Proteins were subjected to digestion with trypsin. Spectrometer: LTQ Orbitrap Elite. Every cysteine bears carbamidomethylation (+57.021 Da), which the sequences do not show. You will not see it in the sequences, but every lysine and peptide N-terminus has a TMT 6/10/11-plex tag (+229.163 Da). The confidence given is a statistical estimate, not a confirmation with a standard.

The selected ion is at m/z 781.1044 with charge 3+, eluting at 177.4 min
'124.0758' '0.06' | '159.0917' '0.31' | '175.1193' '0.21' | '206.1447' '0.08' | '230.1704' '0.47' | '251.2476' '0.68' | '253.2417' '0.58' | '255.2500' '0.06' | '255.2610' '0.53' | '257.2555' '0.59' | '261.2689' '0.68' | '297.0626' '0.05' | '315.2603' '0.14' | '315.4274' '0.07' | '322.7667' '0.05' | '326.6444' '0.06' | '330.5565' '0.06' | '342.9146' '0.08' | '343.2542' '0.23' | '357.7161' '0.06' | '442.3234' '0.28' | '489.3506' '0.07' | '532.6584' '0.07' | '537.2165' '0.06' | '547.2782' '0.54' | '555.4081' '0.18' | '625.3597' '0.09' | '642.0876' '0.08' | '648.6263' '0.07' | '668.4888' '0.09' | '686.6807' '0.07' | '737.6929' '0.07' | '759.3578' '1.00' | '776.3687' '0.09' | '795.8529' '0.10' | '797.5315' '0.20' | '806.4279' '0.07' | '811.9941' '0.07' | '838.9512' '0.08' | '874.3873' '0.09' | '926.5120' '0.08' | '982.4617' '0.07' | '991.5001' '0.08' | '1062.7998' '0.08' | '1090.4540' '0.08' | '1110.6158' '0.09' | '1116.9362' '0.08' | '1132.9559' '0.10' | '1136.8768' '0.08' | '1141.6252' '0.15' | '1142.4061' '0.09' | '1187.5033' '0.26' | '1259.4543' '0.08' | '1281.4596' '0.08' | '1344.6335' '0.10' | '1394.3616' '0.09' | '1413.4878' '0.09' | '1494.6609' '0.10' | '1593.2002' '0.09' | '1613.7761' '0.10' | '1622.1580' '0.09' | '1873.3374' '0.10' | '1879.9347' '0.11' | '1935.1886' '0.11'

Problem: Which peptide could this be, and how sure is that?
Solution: LVILEKPSEDPDWWR
Confidence: confident, 99%

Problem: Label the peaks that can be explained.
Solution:
- 175.1193: y1+
- 547.2782: y3+
- 759.3578: y5+
- 874.3873: y6+
- 1090.4540: y8+
- 1187.5033: y9+
- 343.2542: b1+
- 442.3234: b2+
- 555.4081: b3+
- 668.4888: b4+
- 797.5315: b5+
- 537.2165: y8-NH3++
- 315.2603: a1+
- 159.0917: immonium W
- 230.1704: intact tag

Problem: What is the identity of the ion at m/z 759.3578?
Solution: The ion y5+ gives the peak at m/z 759.3578; it corresponds to the last 5 residues (PDWWR), charge 1+.

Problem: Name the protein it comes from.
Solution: NCK adaptor protein 2 (MGAL_10B053519, A0A8B6DK55), residues 255 to 269.

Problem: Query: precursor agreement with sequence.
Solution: From the calculated m/z, 781.1034, an error of +1.3 ppm follows.